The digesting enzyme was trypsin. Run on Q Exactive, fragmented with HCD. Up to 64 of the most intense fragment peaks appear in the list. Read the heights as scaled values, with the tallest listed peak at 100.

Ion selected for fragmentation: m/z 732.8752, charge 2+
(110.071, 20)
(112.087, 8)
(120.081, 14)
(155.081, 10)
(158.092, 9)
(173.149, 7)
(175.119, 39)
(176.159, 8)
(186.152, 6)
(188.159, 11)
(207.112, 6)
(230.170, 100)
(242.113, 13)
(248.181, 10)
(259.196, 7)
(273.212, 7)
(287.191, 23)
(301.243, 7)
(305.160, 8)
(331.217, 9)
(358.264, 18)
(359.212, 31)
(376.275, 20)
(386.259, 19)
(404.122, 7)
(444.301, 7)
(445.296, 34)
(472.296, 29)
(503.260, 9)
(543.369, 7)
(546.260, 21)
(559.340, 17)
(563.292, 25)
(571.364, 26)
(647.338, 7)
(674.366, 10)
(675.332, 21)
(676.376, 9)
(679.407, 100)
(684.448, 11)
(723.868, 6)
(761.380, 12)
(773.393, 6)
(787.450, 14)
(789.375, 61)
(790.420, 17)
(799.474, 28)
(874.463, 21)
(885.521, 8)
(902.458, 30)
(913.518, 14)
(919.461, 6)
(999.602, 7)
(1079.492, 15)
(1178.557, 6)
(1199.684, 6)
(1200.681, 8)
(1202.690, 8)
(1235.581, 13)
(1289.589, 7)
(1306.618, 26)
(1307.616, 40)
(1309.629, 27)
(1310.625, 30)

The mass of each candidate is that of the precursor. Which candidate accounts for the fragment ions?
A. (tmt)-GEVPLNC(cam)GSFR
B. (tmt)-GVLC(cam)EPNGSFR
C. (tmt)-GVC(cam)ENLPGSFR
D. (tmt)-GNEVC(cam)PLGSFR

Option C, (tmt)-GVC(cam)ENLPGSFR. Series b and y, matched ions: 3 for A, 5 for B, 12 for C and 5 for D.

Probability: 99%
Explained peaks:
m/z 112.087: imm. R-NH3
m/z 120.081: imm. F
m/z 158.092: y1-NH3
m/z 175.119: y1
m/z 230.170: tag ion
m/z 242.113: int PGS
m/z 259.196: a1
m/z 287.191: b1
m/z 305.160: y2-NH3
m/z 358.264: a2
m/z 386.259: b2
m/z 404.122: int C(cam)EN
m/z 563.292: y5
m/z 647.338: a4
m/z 675.332: b4
m/z 676.376: y6
m/z 723.868: precursor-H2O 2+
m/z 761.380: a5
m/z 773.393: y7-NH3
m/z 789.375: b5
m/z 790.420: y7
m/z 874.463: a6
m/z 902.458: b6
m/z 919.461: y8
m/z 1079.492: y9
m/z 1178.557: y10